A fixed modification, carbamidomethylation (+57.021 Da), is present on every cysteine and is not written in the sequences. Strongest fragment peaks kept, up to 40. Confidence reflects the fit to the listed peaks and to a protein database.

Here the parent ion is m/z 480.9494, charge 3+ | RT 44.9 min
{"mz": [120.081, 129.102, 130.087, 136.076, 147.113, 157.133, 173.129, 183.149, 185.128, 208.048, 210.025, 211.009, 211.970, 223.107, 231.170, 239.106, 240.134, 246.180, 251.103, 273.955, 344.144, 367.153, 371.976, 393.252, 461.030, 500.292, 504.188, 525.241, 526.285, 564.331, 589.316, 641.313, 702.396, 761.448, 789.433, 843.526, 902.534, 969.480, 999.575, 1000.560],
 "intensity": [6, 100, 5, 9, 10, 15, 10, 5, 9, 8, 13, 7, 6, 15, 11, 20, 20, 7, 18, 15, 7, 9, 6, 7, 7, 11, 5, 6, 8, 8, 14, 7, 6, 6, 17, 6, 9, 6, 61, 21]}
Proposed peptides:
* IAEKPLSIDDIVK	99%
Monoisotopic mass: 1439.8235 Da; Intensity explained: 55%; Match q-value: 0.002; Precursor neutral mass: 1439.826 Da; Peptide ends: one end was not made by the enzyme
Assigned peaks:
- y1, 147.113
- y2, 246.180
- y5, 589.316
- y6, 702.396
- y7, 789.433
- y8, 902.534
- y9, 999.575
- y9++, 500.292
- y10++, 564.331
- b2, 185.128
- y1-H2O, 129.102
- y1-NH3, 130.087
- a2, 157.133
- internal IDD, 344.144
- internal PLSID, 526.285
- internal PLSIDD, 641.313

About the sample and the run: Protein cleavage by trypsin. Precursors were fragmented using HCD; instrument: Q Exactive.